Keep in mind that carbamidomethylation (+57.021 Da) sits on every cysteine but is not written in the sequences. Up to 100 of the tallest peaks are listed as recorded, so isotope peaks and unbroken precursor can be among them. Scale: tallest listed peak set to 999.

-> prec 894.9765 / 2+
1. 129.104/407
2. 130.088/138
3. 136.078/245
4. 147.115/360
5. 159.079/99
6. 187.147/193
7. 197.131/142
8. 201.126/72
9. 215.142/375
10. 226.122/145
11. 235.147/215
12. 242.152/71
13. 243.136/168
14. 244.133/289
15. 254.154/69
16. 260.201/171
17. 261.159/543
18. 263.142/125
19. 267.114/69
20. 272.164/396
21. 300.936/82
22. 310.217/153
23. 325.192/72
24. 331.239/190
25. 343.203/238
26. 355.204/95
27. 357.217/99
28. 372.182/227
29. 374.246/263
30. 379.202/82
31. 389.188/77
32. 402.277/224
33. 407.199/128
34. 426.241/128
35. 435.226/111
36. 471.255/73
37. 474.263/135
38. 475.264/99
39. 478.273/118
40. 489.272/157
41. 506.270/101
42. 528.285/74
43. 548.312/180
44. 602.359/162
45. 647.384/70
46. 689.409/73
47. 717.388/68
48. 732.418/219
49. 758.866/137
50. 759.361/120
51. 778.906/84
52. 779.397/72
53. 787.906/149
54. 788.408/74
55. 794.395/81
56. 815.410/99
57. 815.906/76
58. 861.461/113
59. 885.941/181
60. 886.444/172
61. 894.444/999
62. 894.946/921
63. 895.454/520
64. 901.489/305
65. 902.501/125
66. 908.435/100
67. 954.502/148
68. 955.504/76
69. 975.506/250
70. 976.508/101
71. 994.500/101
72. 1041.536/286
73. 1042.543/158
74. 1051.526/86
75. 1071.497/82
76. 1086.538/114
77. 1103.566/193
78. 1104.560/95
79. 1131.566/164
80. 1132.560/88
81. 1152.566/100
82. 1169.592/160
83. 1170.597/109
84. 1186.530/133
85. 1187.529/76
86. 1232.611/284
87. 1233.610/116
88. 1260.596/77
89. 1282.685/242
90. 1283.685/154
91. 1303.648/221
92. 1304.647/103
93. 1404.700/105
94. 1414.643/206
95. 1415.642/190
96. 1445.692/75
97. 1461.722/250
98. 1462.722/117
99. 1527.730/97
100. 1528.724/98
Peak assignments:
- 129.10: y1-H2O
- 130.09: y1-NH3
- 147.12: y1
- 187.15: a2
- 197.13: b2-H2O
- 215.14: b2
- 254.15: internal TIG-H2O
- 260.20: y2
- 272.16: internal TIG
- 310.22: b3-H2O
- 331.24: y3
- 343.20: internal IGTA
- 402.28: y4
- 732.42: y7
- 778.91: y15-H2O++
- 779.40: y15-NH3++
- 787.91: y15++
- 788.41: y15++ isotope
- 861.46: y8
- 975.51: y9
- 976.51: y9 isotope
- 1086.54: y10-NH3
- 1103.57: y10
- 1104.56: y10 isotope
- 1232.61: y11
- 1233.61: y11 isotope
- 1303.65: y12
- 1304.65: y12 isotope
- 1404.70: y13
- 1461.72: y14
- 1462.72: y14 isotope
Potential peptides:
  ITIGTAEQNEGCIAALK: 99%
Calculated monoisotopic mass: 1787.9087 Da; Share of listed intensity explained: 33%; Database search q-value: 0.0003; Protein: Histidinol-phosphate aminotransferase (hisC, A0A1D2LKE4); Position in protein: 338-354; Precursor neutral mass: 1787.938 Da

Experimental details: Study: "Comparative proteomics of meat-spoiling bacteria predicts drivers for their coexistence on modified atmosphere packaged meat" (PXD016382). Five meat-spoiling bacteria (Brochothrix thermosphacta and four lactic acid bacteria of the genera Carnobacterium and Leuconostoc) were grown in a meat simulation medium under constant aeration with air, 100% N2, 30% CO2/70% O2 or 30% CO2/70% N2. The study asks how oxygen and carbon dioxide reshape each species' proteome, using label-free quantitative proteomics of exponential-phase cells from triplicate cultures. The peptides come from proteins digested with trypsin. Fragmentation was carried out by HCD, with Q Exactive HF-X as the instrument.